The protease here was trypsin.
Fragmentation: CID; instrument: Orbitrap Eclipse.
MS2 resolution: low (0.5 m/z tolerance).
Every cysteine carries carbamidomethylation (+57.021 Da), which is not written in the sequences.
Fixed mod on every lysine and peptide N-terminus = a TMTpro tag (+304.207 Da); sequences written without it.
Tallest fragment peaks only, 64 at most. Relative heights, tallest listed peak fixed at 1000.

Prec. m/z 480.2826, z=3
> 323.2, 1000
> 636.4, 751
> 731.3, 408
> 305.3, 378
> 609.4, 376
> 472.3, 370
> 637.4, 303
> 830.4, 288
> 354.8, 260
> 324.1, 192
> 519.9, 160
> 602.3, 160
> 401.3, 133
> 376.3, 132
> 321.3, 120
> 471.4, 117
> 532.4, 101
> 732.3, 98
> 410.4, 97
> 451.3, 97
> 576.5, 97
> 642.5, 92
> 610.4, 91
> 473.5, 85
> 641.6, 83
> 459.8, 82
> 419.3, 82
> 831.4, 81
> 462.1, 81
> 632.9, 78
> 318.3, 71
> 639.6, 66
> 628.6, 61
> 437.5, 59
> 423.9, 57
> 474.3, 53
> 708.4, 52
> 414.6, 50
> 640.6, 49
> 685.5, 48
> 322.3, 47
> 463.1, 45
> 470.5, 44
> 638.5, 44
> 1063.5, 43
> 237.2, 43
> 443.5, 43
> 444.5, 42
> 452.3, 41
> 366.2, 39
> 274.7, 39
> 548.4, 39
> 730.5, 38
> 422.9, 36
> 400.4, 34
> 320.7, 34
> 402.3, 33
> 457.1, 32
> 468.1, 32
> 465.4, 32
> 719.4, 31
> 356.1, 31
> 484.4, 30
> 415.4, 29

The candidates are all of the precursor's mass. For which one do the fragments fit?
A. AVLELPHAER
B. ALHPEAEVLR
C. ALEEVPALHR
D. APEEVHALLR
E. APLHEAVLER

The answer is D.

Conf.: confident
Explained peaks: 323.2 [y8 3+], 731.3 [b4], 305.3 [y5 2+], 609.4 [y5], 472.3 [y4], 830.4 [b5], 354.8 [y6 2+], 519.9 [b7 2+], 602.3 [b3], 401.3 [y3], 376.3 [b1], 532.4 [y9 2+], 732.3 [b4 isotope], 410.4 [y7-H2O 2+], 576.5 [b8 2+], 610.4 [y5 isotope], 473.5 [y4 isotope], 419.3 [y7 2+], 831.4 [b5 isotope], 632.9 [b9 2+], 708.4 [y6], 1063.5 [y9], 402.3 [y3 isotope]